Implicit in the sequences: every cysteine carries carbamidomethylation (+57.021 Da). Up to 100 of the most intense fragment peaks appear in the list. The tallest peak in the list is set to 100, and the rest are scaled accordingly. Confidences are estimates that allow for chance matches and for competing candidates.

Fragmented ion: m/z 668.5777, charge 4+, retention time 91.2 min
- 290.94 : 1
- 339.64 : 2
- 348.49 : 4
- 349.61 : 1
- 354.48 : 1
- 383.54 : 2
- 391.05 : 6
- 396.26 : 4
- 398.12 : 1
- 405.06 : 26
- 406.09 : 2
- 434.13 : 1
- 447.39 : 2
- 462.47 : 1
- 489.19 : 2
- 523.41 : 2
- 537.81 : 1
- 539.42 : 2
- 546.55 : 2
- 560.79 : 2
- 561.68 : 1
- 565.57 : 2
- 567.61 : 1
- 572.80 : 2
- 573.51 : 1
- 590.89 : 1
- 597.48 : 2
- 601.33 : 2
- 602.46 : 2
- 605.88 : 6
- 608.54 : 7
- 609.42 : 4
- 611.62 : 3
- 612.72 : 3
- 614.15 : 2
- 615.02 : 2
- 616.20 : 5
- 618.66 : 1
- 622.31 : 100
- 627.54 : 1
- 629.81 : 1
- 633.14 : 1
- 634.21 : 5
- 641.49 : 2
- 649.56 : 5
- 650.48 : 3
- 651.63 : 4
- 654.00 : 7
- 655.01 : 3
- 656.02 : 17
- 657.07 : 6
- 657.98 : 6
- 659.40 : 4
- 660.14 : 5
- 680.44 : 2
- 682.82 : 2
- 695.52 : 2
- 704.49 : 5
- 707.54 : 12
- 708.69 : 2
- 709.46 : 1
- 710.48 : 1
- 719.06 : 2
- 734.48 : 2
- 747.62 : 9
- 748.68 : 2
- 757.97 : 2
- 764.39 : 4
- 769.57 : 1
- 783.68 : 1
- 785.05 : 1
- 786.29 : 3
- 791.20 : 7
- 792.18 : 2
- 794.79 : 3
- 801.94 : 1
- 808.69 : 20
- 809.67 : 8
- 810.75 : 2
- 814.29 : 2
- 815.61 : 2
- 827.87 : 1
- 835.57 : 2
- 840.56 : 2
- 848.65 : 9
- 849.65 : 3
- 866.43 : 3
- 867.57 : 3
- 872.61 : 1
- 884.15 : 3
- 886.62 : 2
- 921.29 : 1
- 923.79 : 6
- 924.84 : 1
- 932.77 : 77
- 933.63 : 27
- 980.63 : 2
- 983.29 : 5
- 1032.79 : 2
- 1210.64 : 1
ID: LRIPQVTPADSGEYVCHVSN(deam)GAGSR
Estimated confidence: probable, 90%
Not ruled out: -
Molecular formula: C112H179N35O39S
Theoretical neutral mass: 2670.2820 Da
Share of listed intensity explained: 57%
Backbone bonds with an ion: 9 of 24
From protein: Basement membrane-specific heparan sulfate proteoglycan core protein (HSPG2, P98160)
Location: 2585-2609
Measured neutral mass: 2670.282 Da
Matched peaks:
y18+++	622.31
y18++	932.77
b7++	405.06
b7+	808.69
y19+++	656.02
b6+	707.54
y16++	848.65
y14++	747.62
b7+ 13C	809.67
y15++	791.20
b5+	608.54
y19++	983.29
y7+	649.56
y17++	884.15
y13++	719.06
b6+ 13C	708.69

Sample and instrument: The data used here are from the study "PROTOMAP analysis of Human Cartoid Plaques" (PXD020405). Species sampled: Homo sapiens. Experimental condition: material: carotid atherosclerotic plaque tissue; clinical group: carotid atherosclerosis; method: SDS-PAGE in-gel tryptic digest, label-free LC-MS/MS; fraction: gel band 1. Enzymatic digestion was performed using trypsin. The method of fragmentation was CID. Fragment tolerance: 0.5 m/z.